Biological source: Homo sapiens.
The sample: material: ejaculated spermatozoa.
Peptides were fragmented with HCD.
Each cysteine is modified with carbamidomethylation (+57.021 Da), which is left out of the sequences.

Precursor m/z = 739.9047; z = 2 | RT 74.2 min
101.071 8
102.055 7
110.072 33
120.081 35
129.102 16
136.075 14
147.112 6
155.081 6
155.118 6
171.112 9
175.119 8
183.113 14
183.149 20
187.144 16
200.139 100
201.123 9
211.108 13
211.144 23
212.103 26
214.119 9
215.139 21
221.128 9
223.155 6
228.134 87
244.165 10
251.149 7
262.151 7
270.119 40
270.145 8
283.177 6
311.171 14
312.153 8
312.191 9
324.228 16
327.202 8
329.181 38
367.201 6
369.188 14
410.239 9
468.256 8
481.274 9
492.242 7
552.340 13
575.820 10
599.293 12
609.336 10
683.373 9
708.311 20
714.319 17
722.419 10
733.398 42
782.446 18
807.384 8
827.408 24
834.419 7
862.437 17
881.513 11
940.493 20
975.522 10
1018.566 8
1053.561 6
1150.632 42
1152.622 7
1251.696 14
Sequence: NITPLLLDMVVHN (0.99)
Mods: none; Monoisotopic mass: 1477.7963 Da; Observed mass: 1477.795 Da; Order not fixed by the main ion series: N1-I2, H12-N13
Peak identities: Imm-H = 110.072 | int PL-CO = 183.149 | int IT-CO = 187.144 | a2+ = 200.139 | b2-NH3+ = 211.108 | int PL = 211.144 | int IT = 215.139 | b2+ = 228.134 | y2+ = 270.119 | b3-H2O+ = 311.171 | b3-NH3+ = 312.153 | int ITP = 312.191 | int PLL = 324.228 | b3+ = 329.181 | y3+ = 369.188 | y4+ = 468.256 | int PLLLD = 552.340 | y10++ = 575.820 | y5+ = 599.293 | y6+ = 714.319 | y7+ = 827.408 | y8+ = 940.493 | y9+ = 1053.561 | y10+ = 1150.632 | y11+ = 1251.696